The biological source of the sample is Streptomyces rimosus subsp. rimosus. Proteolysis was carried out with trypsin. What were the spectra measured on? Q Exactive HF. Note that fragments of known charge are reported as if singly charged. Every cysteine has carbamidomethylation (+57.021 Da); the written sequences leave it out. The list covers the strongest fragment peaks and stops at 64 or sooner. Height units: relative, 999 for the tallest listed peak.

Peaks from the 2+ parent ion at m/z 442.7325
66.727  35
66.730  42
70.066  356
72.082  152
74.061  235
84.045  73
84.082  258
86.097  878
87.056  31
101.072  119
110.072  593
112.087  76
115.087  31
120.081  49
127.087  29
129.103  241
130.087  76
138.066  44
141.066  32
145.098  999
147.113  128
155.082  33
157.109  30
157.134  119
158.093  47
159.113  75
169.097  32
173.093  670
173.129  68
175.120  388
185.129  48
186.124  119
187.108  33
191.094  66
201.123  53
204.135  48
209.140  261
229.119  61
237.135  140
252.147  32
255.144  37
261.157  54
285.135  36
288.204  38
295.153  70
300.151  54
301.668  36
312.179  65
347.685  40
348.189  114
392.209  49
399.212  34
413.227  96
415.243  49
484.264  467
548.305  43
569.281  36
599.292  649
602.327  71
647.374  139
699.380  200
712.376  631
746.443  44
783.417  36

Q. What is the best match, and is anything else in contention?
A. TALDATHR (high)

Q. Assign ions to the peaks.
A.
| m/z | ion |
|---|---|
| 175.120 | y1 |
| 312.179 | y2 |
| 413.227 | y3 |
| 484.264 | y4 |
| 599.292 | y5 |
| 300.151 | y5²⁺ |
| 712.376 | y6 |
| 783.417 | y7 |
| 392.209 | y7²⁺ |
| 173.093 | b2 |
| 157.109 | y1-H2O |
| 158.093 | y1-NH3 |
| 295.153 | y2-NH3 |
| 347.685 | y6-H2O²⁺ |
| 155.082 | b2-H2O |
| 74.061 | a1 |
| 145.098 | a2 |
| 157.134 | internal-AL-CO |
| 185.129 | internal-AL |
| 201.123 | internal-LD-CO |
| 229.119 | internal-LD |
| 86.097 | immonium L/I |
| 110.072 | immonium H |
| 112.087 | immonium R-NH3 |